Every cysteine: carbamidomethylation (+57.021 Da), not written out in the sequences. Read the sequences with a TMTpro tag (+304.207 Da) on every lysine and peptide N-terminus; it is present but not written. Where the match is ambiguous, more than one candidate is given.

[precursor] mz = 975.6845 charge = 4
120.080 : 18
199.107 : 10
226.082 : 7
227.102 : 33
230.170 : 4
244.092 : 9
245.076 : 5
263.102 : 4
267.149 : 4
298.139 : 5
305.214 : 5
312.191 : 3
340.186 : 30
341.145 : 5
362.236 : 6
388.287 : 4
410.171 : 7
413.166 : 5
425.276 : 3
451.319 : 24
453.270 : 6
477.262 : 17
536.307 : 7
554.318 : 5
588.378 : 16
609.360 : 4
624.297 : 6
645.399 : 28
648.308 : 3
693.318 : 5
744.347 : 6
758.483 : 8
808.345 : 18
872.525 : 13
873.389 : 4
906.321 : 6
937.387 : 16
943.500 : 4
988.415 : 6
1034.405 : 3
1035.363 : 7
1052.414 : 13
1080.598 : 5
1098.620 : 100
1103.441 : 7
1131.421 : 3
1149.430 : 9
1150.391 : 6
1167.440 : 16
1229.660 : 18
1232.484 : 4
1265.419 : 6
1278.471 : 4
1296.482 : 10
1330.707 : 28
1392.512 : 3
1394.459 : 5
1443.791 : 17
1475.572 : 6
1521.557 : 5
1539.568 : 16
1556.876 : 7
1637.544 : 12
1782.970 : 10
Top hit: GDM[+15.9949]S[+79.9663]DEDDENEFFDAPEIITMPENLGHK 99%
PTMs: oxidation on M3 and phosphorylation on S4 | Chemical formula: C151[13C]14H250N35[15N]4O63PS2 | Calculated mass: 3898.7088 Da | Precursor mass error: +0.0 ppm | Bonds covered: 20 of 27 | Source protein: Oxysterol-binding protein 1 (Osbp, Q3B7Z2) | Residues: 346-373
Peak annotations: 1098.620 (y7), 227.102 (internal-PE), 340.186 (internal-PEI), 645.399 (y3), 1330.707 (y9), 451.319 (y1), 1229.660 (y8), 808.345 (b5-H3PO4), 120.080 (immonium F), 477.262 (b2), 1443.791 (y10), 1539.568 (b11-H3PO4), 588.378 (y2), 937.387 (b6-H3PO4), 1167.440 (b8-H3PO4), 872.525 (y5), 1052.414 (b7-H3PO4), 1637.544 (b11), 1296.482 (b9-H3PO4), 199.107 (internal-PE-CO), 1782.970 (y13), 244.092 (internal-EN), 758.483 (y4), 226.082 (internal-EN-H2O), 1035.363 (b6), 410.171 (internal-FFD), 1556.876 (y11), 1150.391 (b7), 453.270 (internal-PEII), 624.297 (b3), 1265.419 (b8), 362.236 (b1), 906.321 (b5), 413.166 (internal-DAPE), 305.214 (whole tag), 245.076 (internal-DE), 1394.459 (b9), 341.145 (internal-PEN), 693.318 (b4-H3PO4), 298.139 (internal-APE), 554.318 (internal-PEIIT), 263.102 (internal-FD), 648.308 (internal-PENLGH)

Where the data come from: Sample: Mus musculus. Sample conditions: material: chondrocytes; extract: phosphopeptide enriched (Fe-NTA); fraction: 01. Digestion enzyme: trypsin. Data were collected on Orbitrap Fusion Lumos.